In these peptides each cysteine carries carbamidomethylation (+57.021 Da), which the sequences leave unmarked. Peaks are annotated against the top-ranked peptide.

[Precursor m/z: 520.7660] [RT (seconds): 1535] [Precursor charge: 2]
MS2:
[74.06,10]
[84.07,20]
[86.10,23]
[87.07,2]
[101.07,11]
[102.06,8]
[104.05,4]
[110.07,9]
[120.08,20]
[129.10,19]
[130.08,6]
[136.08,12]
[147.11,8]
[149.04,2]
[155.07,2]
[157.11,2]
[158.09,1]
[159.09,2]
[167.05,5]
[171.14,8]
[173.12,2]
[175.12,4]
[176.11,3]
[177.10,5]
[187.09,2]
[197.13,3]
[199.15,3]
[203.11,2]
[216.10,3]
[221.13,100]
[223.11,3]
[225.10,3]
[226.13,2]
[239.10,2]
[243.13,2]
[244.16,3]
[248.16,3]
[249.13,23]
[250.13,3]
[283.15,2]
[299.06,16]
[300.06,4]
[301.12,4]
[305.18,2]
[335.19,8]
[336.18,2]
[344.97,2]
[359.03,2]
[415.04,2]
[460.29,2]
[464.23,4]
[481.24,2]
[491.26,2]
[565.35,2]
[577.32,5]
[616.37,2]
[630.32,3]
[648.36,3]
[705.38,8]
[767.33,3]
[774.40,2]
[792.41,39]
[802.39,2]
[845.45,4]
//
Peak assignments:
y1+: 147.11
y2+: 248.16
y3+: 335.19
y4+: 464.23
y5+: 577.32
y6+: 648.36
y7+: 705.38
y8+: 792.41
y8-H2O+: 774.40
a1+: 74.06
a2+: 221.13
int SGA: 216.10
int LE: 243.13
immonium L/I: 86.10
immonium E: 102.06
immonium F: 120.08
Putative peptide: TFSGALESTK
Probability: 0.99
Elemental formula: C45H73N11O17
Explained intensity: 52%
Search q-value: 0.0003
Source protein: Phosphoglycerate kinase (GSMUA_08170.1, A0A804L8P0)
Position in protein: 307-316
Order not fixed by the main ion series: T1-F2

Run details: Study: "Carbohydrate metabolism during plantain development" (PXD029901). The sample analysed here came from Musa AAB Group. Fruit pulp proteomes of two plantain banana cultivars were followed from bunch emergence to maturity to study starch and sugar synthesis and breakdown. Five plants per cultivar were sampled repeatedly, one fruit per plant, at successive weeks after bunch emergence (6 to 12 weeks analysed by proteomics), combined with metabolite quantification and flux modelling. Recorded for this sample: material: fruit pulp; extract: phenol extraction, ammonium acetate precipitation, tryptic digest. The digesting enzyme was trypsin. The measurements were made on Q Exactive.